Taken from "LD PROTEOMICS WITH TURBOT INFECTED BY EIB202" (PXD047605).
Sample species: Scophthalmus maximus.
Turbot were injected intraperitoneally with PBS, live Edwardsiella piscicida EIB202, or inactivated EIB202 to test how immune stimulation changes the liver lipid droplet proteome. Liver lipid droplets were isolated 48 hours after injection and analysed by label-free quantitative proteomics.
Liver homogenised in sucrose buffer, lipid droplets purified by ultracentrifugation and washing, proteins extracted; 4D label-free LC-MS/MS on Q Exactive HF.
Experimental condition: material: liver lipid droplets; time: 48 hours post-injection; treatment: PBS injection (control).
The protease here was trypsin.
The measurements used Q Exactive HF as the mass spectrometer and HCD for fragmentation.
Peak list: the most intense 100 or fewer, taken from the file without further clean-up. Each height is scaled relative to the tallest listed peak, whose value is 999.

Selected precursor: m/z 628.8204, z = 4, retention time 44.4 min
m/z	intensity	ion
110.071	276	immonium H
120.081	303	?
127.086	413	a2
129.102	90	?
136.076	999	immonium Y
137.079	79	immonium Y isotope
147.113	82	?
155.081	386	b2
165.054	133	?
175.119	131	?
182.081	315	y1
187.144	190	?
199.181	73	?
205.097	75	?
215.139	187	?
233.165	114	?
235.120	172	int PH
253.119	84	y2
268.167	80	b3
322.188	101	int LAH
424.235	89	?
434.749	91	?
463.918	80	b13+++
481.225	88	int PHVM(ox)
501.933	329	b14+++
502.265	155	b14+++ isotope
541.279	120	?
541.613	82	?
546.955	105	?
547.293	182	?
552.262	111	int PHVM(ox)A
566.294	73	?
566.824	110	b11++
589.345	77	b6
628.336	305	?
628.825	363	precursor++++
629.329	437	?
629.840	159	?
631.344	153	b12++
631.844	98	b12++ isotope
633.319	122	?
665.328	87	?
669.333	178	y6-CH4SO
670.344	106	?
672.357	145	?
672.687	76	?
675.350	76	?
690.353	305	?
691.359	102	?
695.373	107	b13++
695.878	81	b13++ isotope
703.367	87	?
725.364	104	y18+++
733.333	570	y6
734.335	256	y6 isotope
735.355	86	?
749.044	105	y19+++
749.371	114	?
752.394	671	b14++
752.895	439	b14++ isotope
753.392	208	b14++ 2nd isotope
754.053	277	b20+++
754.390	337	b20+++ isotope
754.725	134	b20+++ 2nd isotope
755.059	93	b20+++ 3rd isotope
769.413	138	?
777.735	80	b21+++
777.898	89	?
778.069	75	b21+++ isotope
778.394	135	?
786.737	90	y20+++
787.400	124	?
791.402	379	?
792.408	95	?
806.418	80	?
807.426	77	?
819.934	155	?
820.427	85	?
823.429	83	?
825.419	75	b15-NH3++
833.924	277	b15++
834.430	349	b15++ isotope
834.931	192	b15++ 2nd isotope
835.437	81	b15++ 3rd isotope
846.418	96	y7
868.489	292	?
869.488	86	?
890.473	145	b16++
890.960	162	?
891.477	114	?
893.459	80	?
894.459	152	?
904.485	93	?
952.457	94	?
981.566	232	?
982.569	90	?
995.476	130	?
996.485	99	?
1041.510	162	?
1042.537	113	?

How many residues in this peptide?
Its length is 22 residues.

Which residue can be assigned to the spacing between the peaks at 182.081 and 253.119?
The step is 71.038; alanine (A) has residue mass 71.037 and matches it.

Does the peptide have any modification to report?
Yes. Mods: oxidation on M20.

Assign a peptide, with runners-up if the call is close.
GPLAHLLHGVHEQNYIPHVM(ox)AY - very likely, 90%; or GPLAHLLHGVHEQNYIP(ox)HVMAY - long shot, 5%
The doubt is over which residue is modified.

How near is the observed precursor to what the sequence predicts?
Taking 628.8193 as the calculated m/z, the error equals +1.7 ppm.

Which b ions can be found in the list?
b2, b3, b6, b11, b12, b13, b14, b15, b16, b20 and b21.

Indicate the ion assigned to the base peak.
The m/z 136.076 peak is immonium Y, meaning the immonium ion of tyrosine.